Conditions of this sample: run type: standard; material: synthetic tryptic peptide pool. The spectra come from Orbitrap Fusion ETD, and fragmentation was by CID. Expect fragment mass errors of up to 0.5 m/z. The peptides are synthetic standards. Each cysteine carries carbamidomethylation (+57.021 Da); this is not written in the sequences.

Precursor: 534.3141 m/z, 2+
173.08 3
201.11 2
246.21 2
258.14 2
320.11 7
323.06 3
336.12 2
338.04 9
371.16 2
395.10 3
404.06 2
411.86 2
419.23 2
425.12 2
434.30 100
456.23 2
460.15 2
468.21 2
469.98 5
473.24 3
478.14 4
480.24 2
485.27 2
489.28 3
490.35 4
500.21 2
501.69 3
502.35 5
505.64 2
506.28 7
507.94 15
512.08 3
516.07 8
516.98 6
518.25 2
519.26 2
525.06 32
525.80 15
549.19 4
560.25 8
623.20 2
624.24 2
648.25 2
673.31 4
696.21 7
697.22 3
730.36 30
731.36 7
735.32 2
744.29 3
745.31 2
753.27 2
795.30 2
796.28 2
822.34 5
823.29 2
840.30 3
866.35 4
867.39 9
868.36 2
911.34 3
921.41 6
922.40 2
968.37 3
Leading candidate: SLHGISQVVK, almost certain
Modified residues: none | Elemental formula: C47H82N14O14 | Monoisotopic mass: 1066.6135 Da | Precursor mass error: +0.1 ppm | Share of listed intensity explained: 60% | Bonds covered: 7 of 9 | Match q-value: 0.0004 | Specificity: one end was not made by the enzyme | Order not shown by the fragments: S1-L2, Q7-V8
Peaks accounted for: {"a2": 173.08, "b2": 201.11, "b3-H2O": 320.11, "b3": 338.04, "b4": 395.10, "y8^2": 434.30, "y4-NH3": 456.23, "y4": 473.24, "parent-H2O^2": 525.06, "y5": 560.25, "y6": 673.31, "y7": 730.36, "y7 13C": 731.36, "b8": 822.34, "b8 13C": 823.29, "y8": 867.39, "y8 13C": 868.36, "b9": 921.41, "b9 13C": 922.40}